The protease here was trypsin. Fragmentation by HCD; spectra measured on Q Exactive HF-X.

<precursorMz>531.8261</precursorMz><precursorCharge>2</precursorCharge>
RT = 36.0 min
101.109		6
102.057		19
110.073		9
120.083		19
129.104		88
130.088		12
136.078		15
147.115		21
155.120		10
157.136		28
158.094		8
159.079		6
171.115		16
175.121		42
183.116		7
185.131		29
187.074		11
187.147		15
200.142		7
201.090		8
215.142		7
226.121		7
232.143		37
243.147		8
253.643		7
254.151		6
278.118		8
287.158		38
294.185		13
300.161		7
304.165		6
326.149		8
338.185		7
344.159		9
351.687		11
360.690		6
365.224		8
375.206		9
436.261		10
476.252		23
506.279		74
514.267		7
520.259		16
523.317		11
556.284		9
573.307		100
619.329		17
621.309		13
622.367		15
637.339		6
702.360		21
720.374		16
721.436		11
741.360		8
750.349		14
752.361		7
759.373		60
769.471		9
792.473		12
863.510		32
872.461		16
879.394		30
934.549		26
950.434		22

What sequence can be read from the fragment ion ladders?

The precursor ion (m/z 531.8261, charge 2+) has a neutral mass of 1061.638 Da.

Take water plus a proton (19.018) as the start and read the y series from the C-terminus:
y1 147.115: +128.097 = K
y2 294.185: +147.070 = F
y3 365.224: +71.039 = A
y4 436.261: +71.037 = A
y6 622.367: +186.106 = a gap consistent with S + V
y7 721.436: +99.069 = V
y8 792.473: +71.037 = A
y9 863.510: +71.037 = A
y10 934.549: +71.039 = A
The last y ion falls 128.10 short of MH+, which corresponds to K

Starting from a proton (1.007), the b series reads from the N-terminus:
b2 200.142: +199.135 = a gap consistent with A + K
b 769.471: +569.329 = an open gap
Step from the final b ion to the whole peptide (MH+ - H2O): 275.16 = a gap consistent with F + K

These singly charged ions give only part of the sequence: KAAAV[gap 186.106]AAFK.

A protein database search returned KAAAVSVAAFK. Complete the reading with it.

186.106 = SV (calculated 186.100)
The peptide's calculated mass is 1061.623 Da.

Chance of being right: 0.99
Fragment annotation: [(147.115, "y1"), (294.185, "y2"), (365.224, "y3"), (436.261, "y4"), (622.367, "y6"), (721.436, "y7"), (792.473, "y8"), (863.510, "y9"), (934.549, "y10"), (200.142, "b2"), (769.471, "b9"), (129.104, "y1-18"), (130.088, "y1-17"), (183.116, "b2-17"), (254.151, "b3-17"), (101.109, "a1"), (523.317, "prec-17^2"), (120.083, "imm(F)")]
Further peaks fit a co-eluting peptide: NKYNVTIGEPTAER, charge 3, m/z 531.28; its peaks: y1 175.121, b2 243.147, y2 304.165, y3 375.206, y4 476.252, b4 520.259, y5 573.307, b5 619.329, b6 720.374, y7 759.373, y8 872.461